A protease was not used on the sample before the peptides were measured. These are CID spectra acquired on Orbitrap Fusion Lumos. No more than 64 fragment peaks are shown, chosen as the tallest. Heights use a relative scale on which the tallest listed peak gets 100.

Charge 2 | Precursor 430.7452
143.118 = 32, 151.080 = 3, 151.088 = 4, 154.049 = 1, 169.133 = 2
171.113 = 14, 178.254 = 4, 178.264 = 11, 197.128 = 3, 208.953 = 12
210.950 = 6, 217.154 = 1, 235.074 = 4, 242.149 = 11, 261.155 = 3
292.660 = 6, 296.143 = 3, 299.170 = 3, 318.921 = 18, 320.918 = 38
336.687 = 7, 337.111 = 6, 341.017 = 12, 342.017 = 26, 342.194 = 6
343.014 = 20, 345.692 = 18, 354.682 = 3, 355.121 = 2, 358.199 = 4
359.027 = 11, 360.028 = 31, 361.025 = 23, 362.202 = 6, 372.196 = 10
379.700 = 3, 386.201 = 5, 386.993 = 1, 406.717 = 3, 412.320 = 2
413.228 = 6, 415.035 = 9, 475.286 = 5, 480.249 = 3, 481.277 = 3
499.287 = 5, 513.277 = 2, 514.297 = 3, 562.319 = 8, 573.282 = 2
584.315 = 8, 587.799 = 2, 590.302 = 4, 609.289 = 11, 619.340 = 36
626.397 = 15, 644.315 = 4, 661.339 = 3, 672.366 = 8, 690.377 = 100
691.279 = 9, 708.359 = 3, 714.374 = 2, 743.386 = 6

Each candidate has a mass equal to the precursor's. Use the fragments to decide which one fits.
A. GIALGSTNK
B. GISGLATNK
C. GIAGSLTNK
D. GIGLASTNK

Choice C, GIAGSLTNK. Matching the b and y ions to the spectrum gives 9 for A, 7 for B, 13 for C and 7 for D.

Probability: 0.98
Explained peaks: {"143.12": "a(2)", "171.11": "b(2)", "242.15": "b(3)", "261.16": "y(2)", "299.17": "b(4)", "336.69": "y(7)-H2O²⁺", "345.69": "y(7)²⁺", "362.20": "y(3)", "386.20": "b(5)", "475.29": "y(4)", "481.28": "b(6)-H2O", "499.29": "b(6)", "562.32": "y(5)", "619.34": "y(6)", "672.37": "y(7)-H2O", "690.38": "y(7)", "714.37": "b(8)"}